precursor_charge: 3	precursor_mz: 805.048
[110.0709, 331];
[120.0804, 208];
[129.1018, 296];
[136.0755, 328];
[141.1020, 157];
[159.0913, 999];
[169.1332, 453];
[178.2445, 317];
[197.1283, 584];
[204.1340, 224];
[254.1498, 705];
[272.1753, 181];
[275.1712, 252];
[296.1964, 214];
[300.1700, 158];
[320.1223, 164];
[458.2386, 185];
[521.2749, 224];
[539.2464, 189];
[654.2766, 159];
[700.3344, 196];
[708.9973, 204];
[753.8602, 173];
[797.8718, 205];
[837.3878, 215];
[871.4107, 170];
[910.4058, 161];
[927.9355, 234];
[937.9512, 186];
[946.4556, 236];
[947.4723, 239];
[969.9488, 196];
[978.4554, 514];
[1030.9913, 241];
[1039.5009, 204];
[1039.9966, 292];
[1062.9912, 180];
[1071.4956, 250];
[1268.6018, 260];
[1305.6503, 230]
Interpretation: unassigned
Neutral mass: 2412.122 Da

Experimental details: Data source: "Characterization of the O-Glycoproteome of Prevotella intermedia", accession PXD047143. organism=Prevotella intermedia ATCC 25611 = DSM 20706. Recorded for this sample: strain: ATCC 25611. Digestion of the proteins employed trypsin. Mass spectrometer used: Orbitrap Fusion Lumos.